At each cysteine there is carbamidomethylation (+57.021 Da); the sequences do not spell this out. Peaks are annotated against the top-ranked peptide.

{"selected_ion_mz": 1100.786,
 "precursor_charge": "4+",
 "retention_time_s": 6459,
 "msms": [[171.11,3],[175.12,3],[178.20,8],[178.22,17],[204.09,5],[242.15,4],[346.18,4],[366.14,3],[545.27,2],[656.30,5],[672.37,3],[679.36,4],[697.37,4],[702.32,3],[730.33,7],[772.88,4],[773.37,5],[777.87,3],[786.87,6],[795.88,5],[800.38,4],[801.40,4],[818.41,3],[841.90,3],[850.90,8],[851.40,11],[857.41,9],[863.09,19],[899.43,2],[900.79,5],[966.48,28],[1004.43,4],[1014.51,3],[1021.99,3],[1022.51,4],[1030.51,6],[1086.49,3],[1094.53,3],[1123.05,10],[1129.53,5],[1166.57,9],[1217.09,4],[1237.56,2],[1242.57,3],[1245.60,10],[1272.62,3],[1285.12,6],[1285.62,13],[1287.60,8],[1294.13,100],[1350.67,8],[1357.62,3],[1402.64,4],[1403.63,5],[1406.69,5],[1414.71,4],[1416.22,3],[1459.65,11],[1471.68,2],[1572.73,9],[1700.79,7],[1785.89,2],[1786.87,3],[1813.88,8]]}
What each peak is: y1 = 175.12 | y5 = 672.37 | y6 = 801.40 | y16(2+) = 966.48 | y17(2+) = 1030.51 | y18(2+) = 1094.53 | y19(2+) = 1123.05 | y20(2+) = 1166.57 | y21(2+) = 1217.09 | y22(2+) = 1245.60 | y23(2+) = 1294.13 | y23(3+) = 863.09 | y24(2+) = 1350.67 | y24(3+) = 900.79 | y25(2+) = 1414.71 | b3 = 346.18 | b6 = 697.37 | b9 = 1014.51 | b10 = 1129.53 | b12 = 1287.60 | b13 = 1402.64 | b14 = 1459.65 | b14(2+) = 730.33 | b15 = 1572.73 | b15(2+) = 786.87 | b16 = 1700.79 | b16(2+) = 850.90 | b17 = 1813.88 | y17-NH3(2+) = 1021.99 | y23-H2O(2+) = 1285.12 | y23-NH3(2+) = 1285.62 | b6-H2O = 679.36 | b15-H2O(2+) = 777.87 | b16-H2O(2+) = 841.90 | a2 = 171.11 | a17 = 1785.89 | IQ internal = 242.15 | b16(2+) 13C = 851.40
Best match: TPFITHPGYDTGN[Deamidated]GIQLPGTSGQQPTVGQQMIFEEHGFRR
Probability correct: 0.95
Modified residues: deamidation on N13 | Bonds covered: 20 of 39 | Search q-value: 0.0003 | Neutral mass: 4399.115 Da | Stretches of unproven order: T1-F3, I4-H6, P7-Y9, T11-G12, P25-E34, H36-R39

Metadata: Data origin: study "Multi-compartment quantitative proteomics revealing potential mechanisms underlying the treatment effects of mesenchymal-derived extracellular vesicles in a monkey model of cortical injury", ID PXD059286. organism=Macaca mulatta. Conditions of this sample: material: depleted plasma; health: cortical injury of primary motor cortex; time: 14 days after injury (before second infusion). The peptides come from proteins digested with trypsin. Spectra were acquired by HCD fragmentation; the instrument was Orbitrap Fusion Lumos.